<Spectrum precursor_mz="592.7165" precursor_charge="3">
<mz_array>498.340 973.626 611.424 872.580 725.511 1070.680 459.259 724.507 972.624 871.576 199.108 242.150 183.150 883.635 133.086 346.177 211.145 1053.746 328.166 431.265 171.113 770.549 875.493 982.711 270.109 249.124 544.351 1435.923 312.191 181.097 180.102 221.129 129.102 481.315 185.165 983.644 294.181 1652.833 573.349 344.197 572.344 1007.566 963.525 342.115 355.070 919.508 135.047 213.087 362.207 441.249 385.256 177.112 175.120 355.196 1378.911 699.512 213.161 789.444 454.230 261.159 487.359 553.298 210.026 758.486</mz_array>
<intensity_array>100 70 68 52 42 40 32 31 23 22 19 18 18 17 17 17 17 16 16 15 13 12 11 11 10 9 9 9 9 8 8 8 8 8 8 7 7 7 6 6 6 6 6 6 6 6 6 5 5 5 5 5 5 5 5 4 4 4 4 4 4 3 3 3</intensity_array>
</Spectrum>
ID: GAIVGPDLAVLALVIVKK (confidence 90%)
Mods: none
Calculated mass: 1775.1284 Da
Mass error: -0.4 ppm
Backbone bonds with an ion: 9 of 17
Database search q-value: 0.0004
Protein: Small ribosomal subunit protein eS6A (RPS6A, P0CX37)
Protein positions: 99-116
Taxon: Saccharomyces cerevisiae
Neutral mass: 1775.128 Da
Residues whose order the peaks leave open: G1-I3, P6-L8, L13-V14, I15-K18
Explained peaks: y1-H2O at 129.102, b3 at 242.150, y4 at 487.359, y6 at 699.512, y7 at 770.549, b10-H2O at 875.493, y8 at 883.635, y9 at 982.711, y10 at 1053.746, y13 at 1378.911, y14 at 1435.923

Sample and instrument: The study's record names Chlamydomonas reinhardtii and Saccharomyces cerevisiae. The protein sample was treated with trypsin for digestion. These spectra were measured on Q Exactive HF. Peaks come from MaxQuant's processed lists, in which most multiply charged fragments are given as 1+.